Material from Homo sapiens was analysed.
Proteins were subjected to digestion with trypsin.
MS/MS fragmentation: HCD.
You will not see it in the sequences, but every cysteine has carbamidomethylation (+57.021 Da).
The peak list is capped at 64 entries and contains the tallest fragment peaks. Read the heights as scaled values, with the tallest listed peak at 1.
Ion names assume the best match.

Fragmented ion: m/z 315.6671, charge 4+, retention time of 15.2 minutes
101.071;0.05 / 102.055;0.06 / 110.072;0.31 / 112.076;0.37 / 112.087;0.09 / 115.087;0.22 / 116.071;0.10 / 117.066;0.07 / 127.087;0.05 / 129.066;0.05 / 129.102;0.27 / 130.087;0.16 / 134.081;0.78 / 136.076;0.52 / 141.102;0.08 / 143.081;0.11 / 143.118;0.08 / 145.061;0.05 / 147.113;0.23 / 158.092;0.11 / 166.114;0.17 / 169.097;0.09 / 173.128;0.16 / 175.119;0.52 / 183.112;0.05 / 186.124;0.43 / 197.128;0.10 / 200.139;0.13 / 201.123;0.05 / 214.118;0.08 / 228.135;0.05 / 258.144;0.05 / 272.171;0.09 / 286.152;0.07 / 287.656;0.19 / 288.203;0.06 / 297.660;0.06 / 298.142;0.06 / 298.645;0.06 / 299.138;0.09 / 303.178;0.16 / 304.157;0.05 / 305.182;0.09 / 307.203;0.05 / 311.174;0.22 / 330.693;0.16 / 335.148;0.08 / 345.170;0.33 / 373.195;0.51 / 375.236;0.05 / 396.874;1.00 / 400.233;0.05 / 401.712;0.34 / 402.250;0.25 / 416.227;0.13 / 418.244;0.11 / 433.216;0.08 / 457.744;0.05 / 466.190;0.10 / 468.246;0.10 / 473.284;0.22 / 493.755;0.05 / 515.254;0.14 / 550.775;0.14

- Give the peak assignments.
  102.06: imm E, 112.09: imm R-NH3, 115.09: a2, 143.08: b2, 158.09: y1-NH3, 175.12: y1, 186.12: a3, 214.12: b3, 311.17: y7^3, 330.69: y5^2, 373.20: y9^3, 375.24: y3, 396.87: y10^3, 457.74: y7-NH3^2, 515.25: y8-NH3^2, 550.78: y9-NH3^2

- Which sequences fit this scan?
  AAADRDRETVR [0.99]

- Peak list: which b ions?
  b2 and b3.

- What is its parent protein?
  Atypical kinase COQ8A, mitochondrial (COQ8A, Q8NI60), residues 528 to 538.